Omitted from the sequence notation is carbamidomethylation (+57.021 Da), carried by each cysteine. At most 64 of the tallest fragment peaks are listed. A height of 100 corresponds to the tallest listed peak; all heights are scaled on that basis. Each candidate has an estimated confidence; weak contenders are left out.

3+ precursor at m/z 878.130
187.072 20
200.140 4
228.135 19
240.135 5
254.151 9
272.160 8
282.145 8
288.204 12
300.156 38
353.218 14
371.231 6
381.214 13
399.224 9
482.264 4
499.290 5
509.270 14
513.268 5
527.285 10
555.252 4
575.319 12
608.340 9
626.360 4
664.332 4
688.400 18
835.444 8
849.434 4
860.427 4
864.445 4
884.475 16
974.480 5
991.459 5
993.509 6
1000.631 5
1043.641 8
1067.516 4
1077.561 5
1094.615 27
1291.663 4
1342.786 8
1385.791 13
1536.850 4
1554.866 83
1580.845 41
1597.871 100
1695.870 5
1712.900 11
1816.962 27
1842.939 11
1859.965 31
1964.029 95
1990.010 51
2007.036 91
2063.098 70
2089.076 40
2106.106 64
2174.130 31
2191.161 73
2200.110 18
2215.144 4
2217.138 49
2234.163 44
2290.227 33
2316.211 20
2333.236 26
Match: EGIVQVFFDPDRADALK(carb)LASELR, 0.30
Ions assigned: 288.204 = y(2), 575.319 = y(5), 688.400 = y(6), 1385.791 = y(12), 1597.871 = y(14), 1712.900 = y(15), 1859.965 = y(16), 2007.036 = y(17), 2106.106 = y(18), 2234.163 = y(19), 2333.236 = y(20), 187.072 = b(2), 300.156 = b(3), 399.224 = b(4), 527.285 = b(5), 1580.845 = y(14)-NH3, 1695.870 = y(15)-NH3, 1842.939 = y(16)-NH3, 1990.010 = y(17)-NH3, 2089.076 = y(18)-NH3, 2217.138 = y(19)-NH3, 2316.211 = y(20)-NH3, 282.145 = b(3)-H2O, 381.214 = b(4)-H2O, 509.270 = b(5)-H2O, 608.340 = b(6)-H2O, 272.160 = a(3), 371.231 = a(4), 499.290 = a(5), 200.140 = internal VQ-CO, 228.135 = internal VQ, 555.252 = internal PDRAD

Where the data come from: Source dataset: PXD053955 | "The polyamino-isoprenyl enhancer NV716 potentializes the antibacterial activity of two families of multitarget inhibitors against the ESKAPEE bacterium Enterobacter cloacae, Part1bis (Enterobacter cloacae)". The sample was taken from Enterobacter cloacae. Digestion enzyme: trypsin. Instrument: Q Exactive Plus. Fragment peaks have been charge-reduced to 1+ wherever their charge could be determined.